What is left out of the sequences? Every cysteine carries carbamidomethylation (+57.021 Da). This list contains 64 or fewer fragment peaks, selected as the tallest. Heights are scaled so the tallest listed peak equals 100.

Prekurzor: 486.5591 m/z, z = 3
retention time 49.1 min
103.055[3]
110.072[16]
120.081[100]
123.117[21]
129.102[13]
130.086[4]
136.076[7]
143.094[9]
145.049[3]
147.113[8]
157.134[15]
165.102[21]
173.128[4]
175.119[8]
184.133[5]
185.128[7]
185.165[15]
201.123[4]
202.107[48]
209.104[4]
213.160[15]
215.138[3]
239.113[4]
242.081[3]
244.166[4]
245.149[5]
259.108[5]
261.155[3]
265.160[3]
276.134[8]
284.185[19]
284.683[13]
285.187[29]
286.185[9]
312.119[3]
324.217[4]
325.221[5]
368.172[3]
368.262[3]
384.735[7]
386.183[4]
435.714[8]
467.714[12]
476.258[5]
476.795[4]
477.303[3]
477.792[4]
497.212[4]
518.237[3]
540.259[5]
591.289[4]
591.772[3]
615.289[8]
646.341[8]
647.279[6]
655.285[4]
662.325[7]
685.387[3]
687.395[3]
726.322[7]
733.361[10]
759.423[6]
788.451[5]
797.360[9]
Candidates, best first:
1. FQFTHAADFM[Oxidation]AR (confident, 99%)
Mods: oxidation on M10 | Elemental formula: C66H92N18O18S | Calculated mass: 1456.6558 Da | Error: -0.2 ppm | Explained intensity: 37% | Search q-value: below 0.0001 | Protein's organism: Ectocarpus siliculosus
Assignments:
175.119,y1
540.259,y4
655.285,y5
726.322,y6
797.360,y7
467.714,y8++
518.237,y9++
591.772,y10++
276.134,b2
476.258,y4-CH4SO
591.289,y5-CH4SO
662.325,y6-CH4SO
733.361,y7-CH4SO
435.714,y8-CH4SO++
259.108,b2-NH3
368.172,int(FTH-H2O)
386.183,int(FTH)
110.072,immonium H
120.081,immonium F

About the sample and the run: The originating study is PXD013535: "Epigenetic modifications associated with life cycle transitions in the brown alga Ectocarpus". Derived from Ectocarpus siliculosus. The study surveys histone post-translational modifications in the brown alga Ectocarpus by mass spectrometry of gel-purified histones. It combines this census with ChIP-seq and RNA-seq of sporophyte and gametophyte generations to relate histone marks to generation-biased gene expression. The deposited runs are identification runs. Experimental condition: strain: Ec32; material: histones from isolated nuclei; extract: acid-extracted histones, SDS-PAGE gel band, protease digest. Protein digestion was performed with trypsin. Acquisition details: instrument Q Exactive HF-X, fragmentation HCD.